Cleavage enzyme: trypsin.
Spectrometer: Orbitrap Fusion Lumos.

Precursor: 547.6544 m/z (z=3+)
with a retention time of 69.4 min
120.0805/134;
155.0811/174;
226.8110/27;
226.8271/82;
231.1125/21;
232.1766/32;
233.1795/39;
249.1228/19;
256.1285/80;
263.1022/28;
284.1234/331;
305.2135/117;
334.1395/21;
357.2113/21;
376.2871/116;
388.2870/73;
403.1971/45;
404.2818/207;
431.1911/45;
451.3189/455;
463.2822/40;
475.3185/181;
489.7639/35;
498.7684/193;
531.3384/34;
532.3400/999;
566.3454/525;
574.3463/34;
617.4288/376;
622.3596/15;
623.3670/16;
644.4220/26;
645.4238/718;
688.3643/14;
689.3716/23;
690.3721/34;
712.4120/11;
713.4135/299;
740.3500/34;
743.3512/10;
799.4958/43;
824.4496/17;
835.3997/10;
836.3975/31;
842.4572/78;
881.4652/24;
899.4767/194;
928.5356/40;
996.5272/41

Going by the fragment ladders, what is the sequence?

The precursor at m/z 547.6544, charge 3+, has a neutral mass of 1639.941 Da.

y-ion ladder, read starting at the C-terminus, from H2O plus a proton (19.018):
y1 451.3189: +432.3011 = K(+304.21)
y2 566.3454: +115.0265 = D
y3 713.4135: +147.0681 = F
y4 842.4572: +129.0437 = E
y5 899.4767: +57.0195 = G
y6 996.5272: +97.0505 = P
Mass difference, last y ion to MH+: 644.42 = a stretch of undetermined residues

For the b series, read from the N-terminus and start from a proton (1.007):
b1 404.2818: +403.2745 = V with the terminal +304.21
b2 475.3185: +71.0367 = A
b3 532.3400: +57.0215 = G
b4 645.4238: +113.0838 = L/I
b6 799.4958: +154.0720 = a mass that would fit G + P
b7 928.5356: +129.0398 = E
Remaining mass between the last b ion and MH+ - H2O: 694.40 = a stretch of undetermined residues

This spectrum was matched to (tmtpro)-VAGIPGEFDK(tmtpro), which has a computed mass of 1639.943 Da. The steps do not tell L from I, so the letters chosen there are not shown by the ladders.

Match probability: 0.99
Fragment assignments: 120.0805 is imm. F, 155.0811 is PG internal, 263.1022 is FD internal, 284.1234 is PGE internal, 305.2135 is whole tag, 334.1395 is GEF internal, 357.2113 is y3^2, 376.2871 is a1, 404.2818 is b1, 431.1911 is PGEF internal, 451.3189 is y1, 475.3185 is b2, 489.7639 is y6-18^2, 498.7684 is y6^2, 532.3400 is b3, 566.3454 is y2, 617.4288 is a4, 645.4238 is b4, 713.4135 is y3, 799.4958 is b6, 824.4496 is y4-18, 842.4572 is y4, 881.4652 is y5-18, 899.4767 is y5, 928.5356 is b7, 996.5272 is y6